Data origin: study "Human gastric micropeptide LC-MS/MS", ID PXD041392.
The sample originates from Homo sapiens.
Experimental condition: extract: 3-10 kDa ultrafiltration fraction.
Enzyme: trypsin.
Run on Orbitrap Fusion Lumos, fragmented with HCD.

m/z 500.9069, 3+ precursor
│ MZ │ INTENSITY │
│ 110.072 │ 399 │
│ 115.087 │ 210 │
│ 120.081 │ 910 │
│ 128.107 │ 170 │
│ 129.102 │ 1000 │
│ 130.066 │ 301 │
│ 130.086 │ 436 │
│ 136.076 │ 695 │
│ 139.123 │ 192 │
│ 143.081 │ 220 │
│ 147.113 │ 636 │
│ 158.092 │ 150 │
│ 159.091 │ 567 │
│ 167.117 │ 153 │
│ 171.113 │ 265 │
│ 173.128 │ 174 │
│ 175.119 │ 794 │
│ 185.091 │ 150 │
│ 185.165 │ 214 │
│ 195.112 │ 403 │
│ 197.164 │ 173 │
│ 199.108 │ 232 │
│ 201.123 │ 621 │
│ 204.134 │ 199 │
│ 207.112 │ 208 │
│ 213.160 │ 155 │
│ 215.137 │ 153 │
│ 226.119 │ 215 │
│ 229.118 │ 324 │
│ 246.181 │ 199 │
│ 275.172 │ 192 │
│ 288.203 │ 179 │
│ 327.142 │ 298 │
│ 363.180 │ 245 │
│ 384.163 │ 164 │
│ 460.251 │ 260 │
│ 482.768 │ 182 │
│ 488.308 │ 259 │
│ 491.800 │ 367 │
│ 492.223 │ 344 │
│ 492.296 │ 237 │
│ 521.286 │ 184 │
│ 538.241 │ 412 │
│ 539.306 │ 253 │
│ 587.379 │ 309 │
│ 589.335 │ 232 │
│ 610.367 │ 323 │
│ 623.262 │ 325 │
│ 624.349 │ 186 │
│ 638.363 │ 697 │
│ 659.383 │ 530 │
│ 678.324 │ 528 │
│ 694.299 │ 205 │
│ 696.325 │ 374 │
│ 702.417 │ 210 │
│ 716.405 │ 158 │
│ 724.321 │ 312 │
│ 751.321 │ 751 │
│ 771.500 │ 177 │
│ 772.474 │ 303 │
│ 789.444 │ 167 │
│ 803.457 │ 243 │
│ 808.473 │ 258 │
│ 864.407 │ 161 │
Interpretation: [+26.0157]-HYGPGWVSMANAGK (very likely)
Precursor mass error: +0.6 ppm
Matched intensity: 33%
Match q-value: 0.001
Order taken from the database: H1-Y2, P4-G5, S8-M9
Peak identities: {"Imm-H": 110.072, "y_1-H2O": 129.102, "y_1-NH3": 130.086, "Imm-Y": 136.076, "y_1": 147.113, "Imm-W": 159.091, "y_4^2": 195.112, "y_2": 204.134, "y_3": 275.172, "b_2": 327.142, "b_3": 384.163, "y_5": 460.251, "b_5": 538.241, "y_7": 678.324, "a_6": 696.325, "b_6": 724.321}